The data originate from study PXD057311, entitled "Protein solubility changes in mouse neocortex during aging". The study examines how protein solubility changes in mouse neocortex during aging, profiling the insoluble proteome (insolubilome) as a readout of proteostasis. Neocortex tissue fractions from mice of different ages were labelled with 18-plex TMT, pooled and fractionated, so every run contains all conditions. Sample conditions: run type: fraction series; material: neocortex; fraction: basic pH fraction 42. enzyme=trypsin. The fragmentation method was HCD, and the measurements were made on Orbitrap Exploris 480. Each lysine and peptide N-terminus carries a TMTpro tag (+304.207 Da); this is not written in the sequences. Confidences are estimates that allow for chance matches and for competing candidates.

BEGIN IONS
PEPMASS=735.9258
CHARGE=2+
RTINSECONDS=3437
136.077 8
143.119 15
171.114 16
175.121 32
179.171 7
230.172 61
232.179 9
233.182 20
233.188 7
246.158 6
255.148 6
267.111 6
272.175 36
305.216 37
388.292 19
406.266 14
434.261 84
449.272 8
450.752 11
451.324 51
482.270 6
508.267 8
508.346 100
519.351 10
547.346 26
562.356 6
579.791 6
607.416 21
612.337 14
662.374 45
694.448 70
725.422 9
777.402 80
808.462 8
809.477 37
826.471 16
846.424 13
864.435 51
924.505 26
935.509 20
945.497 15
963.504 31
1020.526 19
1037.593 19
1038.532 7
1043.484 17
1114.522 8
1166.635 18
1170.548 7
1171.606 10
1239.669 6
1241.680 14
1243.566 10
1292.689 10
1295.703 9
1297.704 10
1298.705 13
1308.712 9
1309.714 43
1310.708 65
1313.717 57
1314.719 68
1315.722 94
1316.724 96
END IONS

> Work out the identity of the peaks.
mz,ion
305.216,intact tag
406.266,a1
434.261,b1
451.324,y1
508.346,y2
519.351,a2
547.346,b2
607.416,y3
662.374,b3
694.448,y4
777.402,b4
809.477,y5
846.424,b5-18
864.435,b5
924.505,y6
935.509,a6
945.497,b6-18
963.504,b6
1020.526,b7
1037.593,y7

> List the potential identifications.
EIDDSVGK (0.99)

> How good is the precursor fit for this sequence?
Compared with the calculated m/z (735.9184), the error amounts to +10.0 ppm.

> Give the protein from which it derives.
N-acetylgalactosamine-6-sulfatase (Galns, Q571E4), residues 258 to 265.

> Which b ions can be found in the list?
b1, b2, b3, b4, b5, b6 and b7.

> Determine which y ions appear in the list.
y1, y2, y3, y4, y5, y6 and y7.